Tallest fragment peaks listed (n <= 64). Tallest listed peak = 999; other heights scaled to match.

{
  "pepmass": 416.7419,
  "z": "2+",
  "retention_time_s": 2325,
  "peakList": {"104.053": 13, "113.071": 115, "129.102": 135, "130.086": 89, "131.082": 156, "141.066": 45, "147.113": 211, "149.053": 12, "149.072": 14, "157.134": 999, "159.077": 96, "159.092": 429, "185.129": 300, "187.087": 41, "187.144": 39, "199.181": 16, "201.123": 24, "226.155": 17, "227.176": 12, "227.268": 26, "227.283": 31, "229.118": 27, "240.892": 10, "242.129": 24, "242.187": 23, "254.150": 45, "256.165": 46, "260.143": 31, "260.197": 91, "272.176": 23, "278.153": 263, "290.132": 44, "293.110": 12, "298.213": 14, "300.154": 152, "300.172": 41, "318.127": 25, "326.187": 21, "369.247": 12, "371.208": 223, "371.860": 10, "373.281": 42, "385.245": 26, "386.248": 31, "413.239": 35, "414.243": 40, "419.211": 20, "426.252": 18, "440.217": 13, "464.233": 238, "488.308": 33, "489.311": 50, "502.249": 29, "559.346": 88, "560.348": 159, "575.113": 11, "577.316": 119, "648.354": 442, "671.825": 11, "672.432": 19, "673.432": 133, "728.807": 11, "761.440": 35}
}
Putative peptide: ALALWMK, very strong, 99%
Modifications: none
Formula: C40H65N9O8S
Error: +1.9 ppm
Cleavages seen: 6 of 6
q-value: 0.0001
Order not fixed by the main ion series: none
Fragment ions: y1 = 147.113, y2 = 278.153, y3 = 464.233, y4 = 577.316, y5 = 648.354, y6 = 761.440, b2 = 185.129, b3 = 256.165, b4 = 369.247, y1-18 = 129.102, y1-17 = 130.086, y2-18 = 260.143, a2 = 157.134, internal LW-28 = 272.176, internal WM-28 = 290.132, internal LAL = 298.213, internal LW = 300.172, internal WM = 318.127, internal ALW = 371.208, internal ALWM = 502.249, immonium M = 104.053, immonium W = 159.092
Probable co-eluting peptide: GTLADILK (2+), giving b2 = 159.077, y2 = 260.197, y3 = 373.281, y4 = 488.308, y5 = 559.346, y6 = 672.432

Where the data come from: Proteins were proteolysed with trypsin. These are HCD spectra.